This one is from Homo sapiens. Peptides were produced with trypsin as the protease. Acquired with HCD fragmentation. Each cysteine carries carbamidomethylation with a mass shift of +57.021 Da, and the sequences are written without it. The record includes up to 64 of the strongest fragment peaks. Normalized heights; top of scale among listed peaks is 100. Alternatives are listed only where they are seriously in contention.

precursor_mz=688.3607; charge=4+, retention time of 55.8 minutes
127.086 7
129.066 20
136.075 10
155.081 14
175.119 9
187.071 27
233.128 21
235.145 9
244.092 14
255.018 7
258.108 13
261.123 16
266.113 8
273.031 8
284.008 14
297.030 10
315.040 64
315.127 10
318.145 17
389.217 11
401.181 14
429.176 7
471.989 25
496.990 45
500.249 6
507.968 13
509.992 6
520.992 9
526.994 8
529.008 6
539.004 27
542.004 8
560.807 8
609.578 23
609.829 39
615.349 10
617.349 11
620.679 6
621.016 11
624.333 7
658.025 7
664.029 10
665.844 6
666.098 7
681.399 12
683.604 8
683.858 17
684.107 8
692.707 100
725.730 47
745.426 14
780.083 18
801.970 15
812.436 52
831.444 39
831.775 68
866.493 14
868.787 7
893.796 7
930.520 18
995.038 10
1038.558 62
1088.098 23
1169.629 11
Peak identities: y1 (175.119); y9++ (560.807); y10++ (617.349); y11++ (681.399); y12++ (745.426); y13++ (801.970); y14++ (866.493); y15++ (930.520); y15+++ (620.679); y16++ (995.038); y17++ (1038.558); y17+++ (692.707); y18++ (1088.098); y18+++ (725.730); y19++ (1169.629); y19+++ (780.083); y20+++ (812.436); y21+++ (831.444); b2 (129.066); b3 (258.108); b4 (315.127); p-H2O++++ (683.604); p-NH3++++ (683.858); internal-GP-CO (127.086); internal-GP (155.081); internal-GE (187.071); internal-PY-CO (233.128); internal-GEG (244.092); internal-PY (261.123); internal-GPY (318.145); immonium Y (136.075); y15+++ isotope (621.016); p-NH3++++ isotope (684.107); y21+++ isotope (831.775)
What it could be:
  AGEGPYVSEQELQKLFTGIEELRR with an M+1 precursor: 90%
Intensity explained: 64%; From protein: Testis-specific serine kinase substrate (TSKS, Q9UJT2); Position in protein: 309-332; Observed mass: 2749.414 Da (M+1 peak); Order taken from the database: A1-G2, F16-R23